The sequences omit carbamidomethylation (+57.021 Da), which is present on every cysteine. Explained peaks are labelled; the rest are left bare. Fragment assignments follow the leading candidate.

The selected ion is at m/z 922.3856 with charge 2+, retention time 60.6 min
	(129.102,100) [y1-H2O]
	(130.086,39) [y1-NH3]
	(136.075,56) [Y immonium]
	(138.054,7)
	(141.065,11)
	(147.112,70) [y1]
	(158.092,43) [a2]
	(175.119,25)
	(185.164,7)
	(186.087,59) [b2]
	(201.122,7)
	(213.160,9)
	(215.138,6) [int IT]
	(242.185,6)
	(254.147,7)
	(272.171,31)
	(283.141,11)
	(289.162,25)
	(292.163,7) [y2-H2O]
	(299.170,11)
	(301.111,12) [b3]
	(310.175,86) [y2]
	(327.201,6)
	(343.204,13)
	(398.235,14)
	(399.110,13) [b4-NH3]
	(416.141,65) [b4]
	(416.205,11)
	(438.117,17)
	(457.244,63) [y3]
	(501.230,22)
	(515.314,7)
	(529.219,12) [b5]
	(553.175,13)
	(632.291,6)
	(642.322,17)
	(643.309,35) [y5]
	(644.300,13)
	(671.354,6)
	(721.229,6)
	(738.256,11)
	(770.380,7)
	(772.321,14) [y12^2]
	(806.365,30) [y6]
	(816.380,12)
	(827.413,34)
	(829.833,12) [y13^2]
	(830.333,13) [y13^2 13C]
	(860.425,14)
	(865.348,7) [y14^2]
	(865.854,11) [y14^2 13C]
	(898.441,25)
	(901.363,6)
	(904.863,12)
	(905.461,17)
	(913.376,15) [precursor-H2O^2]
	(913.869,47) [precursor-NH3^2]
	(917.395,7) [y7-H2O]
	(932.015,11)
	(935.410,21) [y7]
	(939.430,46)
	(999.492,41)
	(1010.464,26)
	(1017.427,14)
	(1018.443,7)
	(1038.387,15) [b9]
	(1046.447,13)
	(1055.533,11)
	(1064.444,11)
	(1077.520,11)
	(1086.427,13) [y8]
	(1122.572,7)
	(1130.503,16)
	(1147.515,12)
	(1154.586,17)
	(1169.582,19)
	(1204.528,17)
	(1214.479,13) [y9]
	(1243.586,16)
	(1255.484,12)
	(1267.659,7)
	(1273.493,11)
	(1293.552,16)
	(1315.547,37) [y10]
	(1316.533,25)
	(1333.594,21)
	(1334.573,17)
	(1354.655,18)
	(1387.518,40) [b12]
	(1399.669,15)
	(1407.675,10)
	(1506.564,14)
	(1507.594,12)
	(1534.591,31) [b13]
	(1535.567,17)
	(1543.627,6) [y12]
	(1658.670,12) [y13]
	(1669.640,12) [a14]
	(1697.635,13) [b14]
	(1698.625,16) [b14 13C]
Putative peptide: NADDITQEEYGEFYK plus a sodium ion in place of a proton (+21.982 Da), site not determined (probable)
Species: Nasonia vitripennis
Precursor neutral mass: 1842.757 Da

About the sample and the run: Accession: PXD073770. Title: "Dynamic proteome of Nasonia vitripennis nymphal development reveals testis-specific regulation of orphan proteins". Sample from Nasonia vitripennis. Proteins were proteolysed with trypsin. The instrument in this experiment was Q Exactive HF.